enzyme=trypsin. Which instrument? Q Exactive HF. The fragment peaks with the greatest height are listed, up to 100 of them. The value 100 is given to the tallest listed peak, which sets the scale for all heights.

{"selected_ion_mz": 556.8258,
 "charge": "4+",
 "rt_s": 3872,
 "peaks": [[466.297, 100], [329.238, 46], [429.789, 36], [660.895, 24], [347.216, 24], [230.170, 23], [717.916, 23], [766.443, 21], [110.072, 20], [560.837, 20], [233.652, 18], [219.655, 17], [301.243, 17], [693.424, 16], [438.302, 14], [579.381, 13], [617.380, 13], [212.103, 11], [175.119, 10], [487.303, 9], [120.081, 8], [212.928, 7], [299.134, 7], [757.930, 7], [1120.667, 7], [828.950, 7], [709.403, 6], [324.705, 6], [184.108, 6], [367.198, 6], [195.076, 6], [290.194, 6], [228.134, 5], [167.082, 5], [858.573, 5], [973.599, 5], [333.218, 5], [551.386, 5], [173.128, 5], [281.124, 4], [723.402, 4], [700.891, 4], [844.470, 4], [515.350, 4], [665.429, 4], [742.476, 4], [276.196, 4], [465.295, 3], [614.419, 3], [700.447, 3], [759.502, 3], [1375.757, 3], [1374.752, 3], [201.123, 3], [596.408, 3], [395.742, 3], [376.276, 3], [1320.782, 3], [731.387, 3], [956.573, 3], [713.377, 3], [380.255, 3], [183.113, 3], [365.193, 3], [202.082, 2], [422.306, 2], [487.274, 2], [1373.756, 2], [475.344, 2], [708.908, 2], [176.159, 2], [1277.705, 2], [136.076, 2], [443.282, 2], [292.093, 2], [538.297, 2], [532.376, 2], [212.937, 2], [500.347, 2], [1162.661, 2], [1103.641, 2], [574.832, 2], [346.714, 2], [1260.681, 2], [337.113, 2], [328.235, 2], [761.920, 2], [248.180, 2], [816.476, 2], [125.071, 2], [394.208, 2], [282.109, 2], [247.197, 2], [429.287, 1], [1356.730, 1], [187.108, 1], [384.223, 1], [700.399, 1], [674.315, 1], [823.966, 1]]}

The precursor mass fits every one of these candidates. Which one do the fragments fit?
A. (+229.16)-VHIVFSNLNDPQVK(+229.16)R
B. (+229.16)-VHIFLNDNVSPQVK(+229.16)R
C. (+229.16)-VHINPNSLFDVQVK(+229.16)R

Answer: C
How many b and y ions does each candidate match? 10 for A, 9 for B and 23 for C.

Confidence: confident, 99%
What each peak is: 110.072 [imm(H)], 120.081 [imm(F)], 173.128 [internal SL-CO], 175.119 [y1], 183.113 [internal SL-H2O], 184.108 [internal NP-CO], 201.123 [internal SL], 202.082 [internal NS], 212.103 [internal NP], 228.134 [internal IN], 230.170 [whole tag], 233.652 [b2^2], 281.124 [internal PNS-H2O], 290.194 [b3^2], 299.134 [internal PNS], 301.243 [a1], 329.238 [b1], 347.216 [b4^2], 365.193 [internal HIN], 380.255 [y4^2], 395.742 [b5^2], 429.789 [y5^2], 438.302 [a2], 466.297 [b2], 487.274 [b7-H2O^2], 487.303 [y6^2], 515.350 [y2-NH3], 532.376 [y2], 551.386 [a3], 560.837 [y7^2], 579.381 [b3], 614.419 [y3-NH3], 617.380 [y8^2], 660.895 [y9^2], 665.429 [a4], 674.315 [internal PNSLFD], 693.424 [b4], 708.908 [y10-H2O^2], 709.403 [y10-NH3^2], 717.916 [y10^2], 742.476 [y4-NH3], 757.930 [y11-NH3^2], 759.502 [y4], 766.443 [y11^2], 858.573 [y5], 956.573 [y6-NH3], 973.599 [y6], 1103.641 [y7-NH3], 1120.667 [y7], 1320.782 [y9]